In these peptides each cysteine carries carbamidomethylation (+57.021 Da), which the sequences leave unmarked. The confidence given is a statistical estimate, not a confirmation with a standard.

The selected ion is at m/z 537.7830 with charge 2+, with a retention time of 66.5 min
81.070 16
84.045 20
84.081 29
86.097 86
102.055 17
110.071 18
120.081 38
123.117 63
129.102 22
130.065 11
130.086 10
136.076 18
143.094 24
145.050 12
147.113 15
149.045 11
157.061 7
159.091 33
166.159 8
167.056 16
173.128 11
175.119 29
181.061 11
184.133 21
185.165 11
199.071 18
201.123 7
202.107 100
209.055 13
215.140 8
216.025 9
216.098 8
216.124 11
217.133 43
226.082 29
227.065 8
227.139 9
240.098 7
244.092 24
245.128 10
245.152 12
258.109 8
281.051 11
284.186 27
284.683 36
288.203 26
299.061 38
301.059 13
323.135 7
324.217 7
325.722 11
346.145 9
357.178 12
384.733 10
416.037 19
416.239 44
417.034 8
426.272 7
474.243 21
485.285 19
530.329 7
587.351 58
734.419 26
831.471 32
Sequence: ENPFGIEIR (confidence 99%)
Modifications: none | Error: +0.8 ppm | Matched intensity: 35% | Bond coverage: 6 of 8 | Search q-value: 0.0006 | Order not shown by the fragments: E1-N2, I6-E7
Explained peaks:
84.045 immonium E-H2O
86.097 immonium L/I
102.055 a1
120.081 immonium F
175.119 y1
216.098 a2
226.082 b2-H2O
227.065 b2-NH3
244.092 b2
288.203 y2
323.135 b3-H2O
416.239 y7 2+
530.329 y4
587.351 y5
734.419 y6
831.471 y7

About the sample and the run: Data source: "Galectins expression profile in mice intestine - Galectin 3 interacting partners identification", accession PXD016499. Organism: Mus musculus. Conditions of this sample: strain: C57BL/6; material: jejunum enterocytes. The protein sample was treated with trypsin for digestion. Precursors were fragmented using HCD.